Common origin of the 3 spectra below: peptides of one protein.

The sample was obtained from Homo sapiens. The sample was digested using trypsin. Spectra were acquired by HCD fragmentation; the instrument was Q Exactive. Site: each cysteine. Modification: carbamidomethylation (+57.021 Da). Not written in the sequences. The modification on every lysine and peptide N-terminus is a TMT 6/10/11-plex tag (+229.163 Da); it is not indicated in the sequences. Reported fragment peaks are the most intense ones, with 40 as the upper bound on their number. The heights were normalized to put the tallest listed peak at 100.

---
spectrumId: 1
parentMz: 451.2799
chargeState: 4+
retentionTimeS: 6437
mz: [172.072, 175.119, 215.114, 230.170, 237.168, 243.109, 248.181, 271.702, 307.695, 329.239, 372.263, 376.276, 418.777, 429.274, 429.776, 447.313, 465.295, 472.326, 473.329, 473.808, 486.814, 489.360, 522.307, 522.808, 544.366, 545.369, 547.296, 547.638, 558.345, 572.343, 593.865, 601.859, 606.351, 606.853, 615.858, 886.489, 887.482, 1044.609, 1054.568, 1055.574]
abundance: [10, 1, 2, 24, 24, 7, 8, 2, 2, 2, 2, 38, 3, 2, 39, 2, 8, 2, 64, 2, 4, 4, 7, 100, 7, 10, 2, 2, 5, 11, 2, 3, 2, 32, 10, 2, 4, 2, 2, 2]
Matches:
1. VKGDADVSVPK [99%]
Peak labels: 522.808 b6^2+, 473.329 y2, 429.776 b4^2+, 376.276 y1, 606.853 b8-18^2+, 237.168 y2^2+, 230.170 cleaved tag, 572.343 b7^2+, 615.858 b8^2+, 465.295 b5^2+, 1044.609 b6, 329.239 b1, 372.263 b3^2+

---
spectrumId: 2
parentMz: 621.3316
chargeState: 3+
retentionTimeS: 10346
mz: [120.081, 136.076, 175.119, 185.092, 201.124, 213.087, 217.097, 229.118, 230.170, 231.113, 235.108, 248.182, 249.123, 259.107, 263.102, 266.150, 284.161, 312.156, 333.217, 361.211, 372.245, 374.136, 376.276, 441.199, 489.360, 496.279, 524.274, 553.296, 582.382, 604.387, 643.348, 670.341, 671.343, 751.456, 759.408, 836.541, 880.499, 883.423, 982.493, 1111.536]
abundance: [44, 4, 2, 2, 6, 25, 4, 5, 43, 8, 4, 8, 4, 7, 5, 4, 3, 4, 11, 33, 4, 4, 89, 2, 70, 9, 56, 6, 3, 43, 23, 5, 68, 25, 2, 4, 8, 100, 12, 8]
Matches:
1. MYFPDVEFDIK [99%]
Peak labels: 883.423 b5, 376.276 y1, 489.360 y2, 671.343 b3, 524.274 b2, 120.081 Imm-F, 604.387 y3, 230.170 cleaved tag, 361.211 b1, 751.456 y4, 213.087 internal PD, 643.348 a3, 982.493 b6, 333.217 a1, 496.279 a2, 880.499 y5, 1111.536 b7, 201.124 internal VE-28, 263.102 internal FD, 229.118 internal VE, 136.076 Imm-Y, 312.156 internal PDV, 235.108 internal FD-28, 185.092 internal PD-28, 441.199 internal PDVE

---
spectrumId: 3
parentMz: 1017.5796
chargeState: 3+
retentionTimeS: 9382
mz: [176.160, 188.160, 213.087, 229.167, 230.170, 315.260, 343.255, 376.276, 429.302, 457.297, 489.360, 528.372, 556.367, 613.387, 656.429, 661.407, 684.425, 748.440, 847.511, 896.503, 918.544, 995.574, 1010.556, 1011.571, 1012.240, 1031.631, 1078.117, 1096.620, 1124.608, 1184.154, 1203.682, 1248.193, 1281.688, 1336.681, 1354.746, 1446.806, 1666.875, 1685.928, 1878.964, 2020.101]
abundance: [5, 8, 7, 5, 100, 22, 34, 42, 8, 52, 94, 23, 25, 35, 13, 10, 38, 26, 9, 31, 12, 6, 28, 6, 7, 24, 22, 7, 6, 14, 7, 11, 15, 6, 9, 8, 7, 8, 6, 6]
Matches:
1. LNVGAPDVTLRGPSLQGDLAVSGDIK [99%]
Peak labels: 230.170 cleaved tag, 489.360 y2, 457.297 b2, 376.276 y1, 684.425 b5, 613.387 b4, 343.255 b1, 896.503 b7, 1010.556 b18^2+, 748.440 y5, 556.367 b3, 1031.631 y8, 528.372 a3, 315.260 a1, 1078.117 y19^2+, 1281.688 b24^2+, 1184.154 y21^2+, 656.429 a5, 918.544 y7, 1248.193 y23^2+, 661.407 y4, 847.511 y6, 1354.746 y25^2+, 1685.928 y15, 429.302 a2, 1203.682 y10, 1096.620 b9, 213.087 internal PD, 995.574 b8, 1011.571 parent-18^3+, 2020.101 b18

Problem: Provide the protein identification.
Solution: Neuroblast differentiation-associated protein AHNAK (AHNAK, Q09666).